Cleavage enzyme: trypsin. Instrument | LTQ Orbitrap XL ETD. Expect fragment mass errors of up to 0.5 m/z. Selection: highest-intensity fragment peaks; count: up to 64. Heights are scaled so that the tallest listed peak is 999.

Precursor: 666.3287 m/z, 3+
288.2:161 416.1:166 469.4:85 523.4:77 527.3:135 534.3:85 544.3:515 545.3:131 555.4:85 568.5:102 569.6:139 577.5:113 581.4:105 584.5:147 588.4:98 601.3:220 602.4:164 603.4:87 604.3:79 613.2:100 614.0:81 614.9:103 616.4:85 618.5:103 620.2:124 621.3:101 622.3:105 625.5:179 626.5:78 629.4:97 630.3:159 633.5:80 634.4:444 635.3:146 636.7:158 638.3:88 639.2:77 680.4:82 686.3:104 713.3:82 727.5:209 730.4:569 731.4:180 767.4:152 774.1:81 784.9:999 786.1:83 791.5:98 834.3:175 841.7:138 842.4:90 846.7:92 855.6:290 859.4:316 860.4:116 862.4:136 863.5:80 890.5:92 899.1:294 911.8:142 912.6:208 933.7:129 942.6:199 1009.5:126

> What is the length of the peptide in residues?
The peptide has 16 residues.

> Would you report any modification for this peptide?
No, nothing to report.

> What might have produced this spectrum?
#1 ISNLRYDFEEADQQIR | confident

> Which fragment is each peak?
y12^2 = 784.9 | y6 = 730.4 | y4 = 544.3 | b10^2 = 634.4 | y7 = 859.4 | y14^2 = 899.1 | b14^2 = 855.6 | b12^2 = 727.5 | y15^2 = 942.6 | y6 iso1 = 731.4 | y3 = 416.1 | y2 = 288.2 | b7 = 862.4 | y4-17 = 527.3 | y4 iso1 = 545.3 | b8 = 1009.5 | y7 iso1 = 860.4 | y9^2 = 568.5 | b13^2 = 791.5 | y6-17 = 713.3 | b7 iso1 = 863.5

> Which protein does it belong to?
Prostaglandin F2alpha synthase (TCDM_00059, V5BT91), residues 311 to 326.

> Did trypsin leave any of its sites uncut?
Count: 1. Location: after R5.

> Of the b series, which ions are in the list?
b7, b8, b10, b12, b13 and b14.